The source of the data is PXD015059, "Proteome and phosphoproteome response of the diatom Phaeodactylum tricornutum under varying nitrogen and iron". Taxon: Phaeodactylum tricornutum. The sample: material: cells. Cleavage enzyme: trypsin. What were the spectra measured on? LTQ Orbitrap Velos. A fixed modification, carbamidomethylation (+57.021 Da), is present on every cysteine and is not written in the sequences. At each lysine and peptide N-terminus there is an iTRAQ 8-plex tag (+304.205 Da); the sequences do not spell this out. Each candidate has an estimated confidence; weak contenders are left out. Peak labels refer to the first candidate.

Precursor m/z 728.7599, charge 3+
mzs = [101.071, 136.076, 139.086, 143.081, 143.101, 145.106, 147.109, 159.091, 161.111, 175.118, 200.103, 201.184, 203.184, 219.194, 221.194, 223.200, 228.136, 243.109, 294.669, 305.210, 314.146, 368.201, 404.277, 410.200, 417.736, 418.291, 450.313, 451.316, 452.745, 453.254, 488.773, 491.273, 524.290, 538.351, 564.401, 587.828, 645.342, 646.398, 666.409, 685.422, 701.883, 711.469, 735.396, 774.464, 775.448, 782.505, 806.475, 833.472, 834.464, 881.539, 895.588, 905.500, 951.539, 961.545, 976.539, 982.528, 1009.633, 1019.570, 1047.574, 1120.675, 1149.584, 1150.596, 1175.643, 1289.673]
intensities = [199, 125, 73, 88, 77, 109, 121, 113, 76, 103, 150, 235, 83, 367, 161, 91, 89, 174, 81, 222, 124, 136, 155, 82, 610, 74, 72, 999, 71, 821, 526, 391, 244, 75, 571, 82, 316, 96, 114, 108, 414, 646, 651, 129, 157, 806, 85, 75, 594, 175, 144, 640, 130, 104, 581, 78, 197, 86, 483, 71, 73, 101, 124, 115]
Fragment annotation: y1 (451.316), y2 (564.401), y3 (711.469), y4 (782.505), y5 (895.588), y6 (1009.633), b2 (491.273), b4 (735.396), b5 (834.464), b6 (905.500), b7 (976.539), b8 (1047.574), b9 (1175.643), b10 (1289.673), int AA (143.081), int AQ (200.103), int QN (243.109), int AQN (314.146), imm. Q (101.071), cleaved tag (305.210)
Sequence: GEPFVAAAQNLAFLK (0.99)
Elemental formula: C88[13C]14H162N24[15N]2O26 | Calculated mass: 2183.2564 Da | Error: +0.7 ppm | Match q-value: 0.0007 | Protein: CRC domain-containing protein (PHATRDRAFT_42794, B7FPK1) | Residues: 396-410 | Measured neutral mass: 2183.258 Da